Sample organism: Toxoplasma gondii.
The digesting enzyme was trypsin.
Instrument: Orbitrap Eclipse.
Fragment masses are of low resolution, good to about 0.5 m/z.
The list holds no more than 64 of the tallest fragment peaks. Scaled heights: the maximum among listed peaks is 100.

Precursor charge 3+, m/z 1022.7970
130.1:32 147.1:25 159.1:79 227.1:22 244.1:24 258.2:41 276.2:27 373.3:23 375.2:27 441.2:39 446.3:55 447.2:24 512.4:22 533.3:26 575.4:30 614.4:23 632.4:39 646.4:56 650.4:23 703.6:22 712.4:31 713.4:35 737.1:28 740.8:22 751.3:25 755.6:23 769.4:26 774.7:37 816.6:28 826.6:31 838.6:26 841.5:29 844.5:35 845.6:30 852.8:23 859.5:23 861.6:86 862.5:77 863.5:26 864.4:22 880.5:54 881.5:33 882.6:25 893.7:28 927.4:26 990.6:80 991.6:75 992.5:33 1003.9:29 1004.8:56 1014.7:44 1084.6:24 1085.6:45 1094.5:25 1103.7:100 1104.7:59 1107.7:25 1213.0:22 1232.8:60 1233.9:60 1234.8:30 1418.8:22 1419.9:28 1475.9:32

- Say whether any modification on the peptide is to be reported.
  None.

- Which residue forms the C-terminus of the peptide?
  K (lysine).

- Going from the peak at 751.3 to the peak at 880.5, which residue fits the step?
  Observed 129.2, residue mass 129.0, matched to glutamate (E).

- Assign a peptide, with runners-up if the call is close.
  1) DGSFGSVTEPEVDAAEGWELESQAEAVEK (confidence 0.99)

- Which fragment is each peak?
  {"y1": 147.1, "imm W": 159.1, "y2": 276.2, "y3": 375.2, "y4": 446.3, "b6-H2O": 533.3, "y5": 575.4, "b7-H2O": 632.4, "y6": 646.4, "b7": 650.4, "b8": 751.3, "y7": 774.7, "y15^2": 838.6, "y8": 861.6, "b9": 880.5, "b9+i": 881.5, "y9": 990.6, "y20^2 or b21-H2O^2": 1094.5, "y10": 1103.7, "y10+i": 1104.7, "y11": 1232.8, "y12": 1418.8, "y13": 1475.9}